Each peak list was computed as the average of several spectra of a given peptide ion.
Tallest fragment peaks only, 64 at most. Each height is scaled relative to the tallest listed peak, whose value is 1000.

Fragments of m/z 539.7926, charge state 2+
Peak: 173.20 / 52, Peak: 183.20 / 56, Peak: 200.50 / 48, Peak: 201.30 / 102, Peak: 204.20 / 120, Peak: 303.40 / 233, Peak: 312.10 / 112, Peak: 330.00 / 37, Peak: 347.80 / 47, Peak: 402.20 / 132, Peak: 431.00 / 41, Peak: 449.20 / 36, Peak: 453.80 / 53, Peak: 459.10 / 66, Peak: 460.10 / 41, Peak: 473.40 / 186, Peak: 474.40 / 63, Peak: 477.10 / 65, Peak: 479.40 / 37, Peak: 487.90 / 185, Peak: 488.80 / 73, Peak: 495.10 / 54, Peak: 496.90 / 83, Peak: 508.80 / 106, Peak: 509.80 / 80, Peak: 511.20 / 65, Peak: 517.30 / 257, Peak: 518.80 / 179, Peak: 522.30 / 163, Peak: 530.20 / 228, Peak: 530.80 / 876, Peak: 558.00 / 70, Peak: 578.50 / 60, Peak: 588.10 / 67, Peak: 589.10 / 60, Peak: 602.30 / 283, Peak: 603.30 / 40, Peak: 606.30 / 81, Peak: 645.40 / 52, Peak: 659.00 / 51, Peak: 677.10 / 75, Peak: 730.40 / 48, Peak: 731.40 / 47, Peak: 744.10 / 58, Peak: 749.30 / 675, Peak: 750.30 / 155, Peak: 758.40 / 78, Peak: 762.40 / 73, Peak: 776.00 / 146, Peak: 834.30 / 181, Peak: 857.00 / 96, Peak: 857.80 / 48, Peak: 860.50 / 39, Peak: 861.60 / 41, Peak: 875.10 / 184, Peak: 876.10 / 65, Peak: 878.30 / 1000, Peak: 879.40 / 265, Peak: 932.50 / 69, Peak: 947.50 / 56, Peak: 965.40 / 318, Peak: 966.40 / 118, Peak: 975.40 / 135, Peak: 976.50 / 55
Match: LSEFEAVVGK (secure)
Mods: none
Molecular formula: C49H79N11O16
Calculated monoisotopic mass: 1077.5706 Da
Matched intensity: 60%
Cleavages seen: 8 of 9
Species: Escherichia coli
Order not fixed by the main ion series: none
Matched peaks:
Peak: 173.20 / 52 a2, Peak: 183.20 / 56 ?, Peak: 200.50 / 48 ?, Peak: 201.30 / 102 b2, Peak: 204.20 / 120 y2, Peak: 303.40 / 233 ?, Peak: 312.10 / 112 b3-18, Peak: 330.00 / 37 b3, Peak: 347.80 / 47 ?, Peak: 402.20 / 132 y4, Peak: 431.00 / 41 ?, Peak: 449.20 / 36 a4, Peak: 453.80 / 53 ?, Peak: 459.10 / 66 b4-18, Peak: 460.10 / 41 ?, Peak: 473.40 / 186 y5, Peak: 474.40 / 63 y5 iso1, Peak: 477.10 / 65 b4, Peak: 479.40 / 37 ?, Peak: 487.90 / 185 ?, Peak: 488.80 / 73 ?, Peak: 495.10 / 54 ?, Peak: 496.90 / 83 ?, Peak: 508.80 / 106 ?, Peak: 509.80 / 80 ?, Peak: 511.20 / 65 ?, Peak: 517.30 / 257 ?, Peak: 518.80 / 179 ?, Peak: 522.30 / 163 ?, Peak: 530.20 / 228 ?, Peak: 530.80 / 876 p-18^2, Peak: 558.00 / 70 ?, Peak: 578.50 / 60 ?, Peak: 588.10 / 67 b5-18, Peak: 589.10 / 60 ?, Peak: 602.30 / 283 y6, Peak: 603.30 / 40 y6 iso1, Peak: 606.30 / 81 b5, Peak: 645.40 / 52 ?, Peak: 659.00 / 51 ?, Peak: 677.10 / 75 b6, Peak: 730.40 / 48 ?, Peak: 731.40 / 47 ?, Peak: 744.10 / 58 ?, Peak: 749.30 / 675 y7, Peak: 750.30 / 155 y7 iso1, Peak: 758.40 / 78 b7-18, Peak: 762.40 / 73 ?, Peak: 776.00 / 146 ?, Peak: 834.30 / 181 ?, Peak: 857.00 / 96 ?, Peak: 857.80 / 48 ?, Peak: 860.50 / 39 y8-18, Peak: 861.60 / 41 ?, Peak: 875.10 / 184 ?, Peak: 876.10 / 65 ?, Peak: 878.30 / 1000 y8, Peak: 879.40 / 265 y8 iso1, Peak: 932.50 / 69 b9, Peak: 947.50 / 56 y9-18, Peak: 965.40 / 318 y9, Peak: 966.40 / 118 y9 iso1, Peak: 975.40 / 135 ?, Peak: 976.50 / 55 ?

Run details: Sample species: Escherichia coli. The spectra were recorded with CID fragmentation. Fragment m/z values are accurate only to about 0.5.